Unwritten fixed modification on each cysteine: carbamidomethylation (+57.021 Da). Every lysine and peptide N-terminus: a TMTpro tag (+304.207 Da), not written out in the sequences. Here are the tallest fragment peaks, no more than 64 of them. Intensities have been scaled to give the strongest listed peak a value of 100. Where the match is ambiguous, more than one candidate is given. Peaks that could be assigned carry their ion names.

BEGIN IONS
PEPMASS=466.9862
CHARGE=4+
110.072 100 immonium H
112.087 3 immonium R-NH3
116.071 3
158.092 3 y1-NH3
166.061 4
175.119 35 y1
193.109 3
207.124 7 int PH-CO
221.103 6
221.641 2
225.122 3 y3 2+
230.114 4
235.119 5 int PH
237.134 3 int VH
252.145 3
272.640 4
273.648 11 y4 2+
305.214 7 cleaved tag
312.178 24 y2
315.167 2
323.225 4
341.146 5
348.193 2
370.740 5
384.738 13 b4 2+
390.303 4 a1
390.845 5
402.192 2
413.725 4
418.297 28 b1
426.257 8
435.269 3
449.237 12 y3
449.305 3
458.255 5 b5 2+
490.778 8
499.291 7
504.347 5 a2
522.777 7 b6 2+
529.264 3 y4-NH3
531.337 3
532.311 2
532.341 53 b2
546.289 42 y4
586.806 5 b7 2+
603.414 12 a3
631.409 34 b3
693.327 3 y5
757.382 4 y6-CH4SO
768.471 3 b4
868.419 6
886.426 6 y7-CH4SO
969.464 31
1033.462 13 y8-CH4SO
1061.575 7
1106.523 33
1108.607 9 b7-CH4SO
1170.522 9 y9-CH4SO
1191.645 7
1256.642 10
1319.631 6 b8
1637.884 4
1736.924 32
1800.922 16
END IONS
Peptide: LNVHM[Oxidation]EQM[Oxidation]PHHR
Confidence: 0.99
Next best: none
Modified residues: oxidation on M5 and oxidation on M8
Elemental formula: C72[13C]7H126N24[15N]2O22S2
Explained intensity: 67%
Bonds covered: 11 of 11
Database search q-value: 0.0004
From protein: Selenoprotein T (SELENOT, A0A9F2RD18)
Precursor neutral mass: 1863.916 Da
Residues the ladder does not order: none

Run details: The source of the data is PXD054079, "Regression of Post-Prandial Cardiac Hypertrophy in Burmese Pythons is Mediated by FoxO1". The sample was prepared from Python bivittatus. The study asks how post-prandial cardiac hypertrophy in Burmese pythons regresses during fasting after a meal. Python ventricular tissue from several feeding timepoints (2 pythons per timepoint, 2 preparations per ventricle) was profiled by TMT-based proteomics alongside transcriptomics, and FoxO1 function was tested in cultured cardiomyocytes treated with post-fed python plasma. The sample: material: heart ventricle tissue; mixed: pooled feeding timepoints (TMT multiplex). The peptides come from proteins digested with trypsin. Acquisition instrument: Q Exactive HF-X. Fragments with a clear isotope pattern were recalculated as singly charged ions.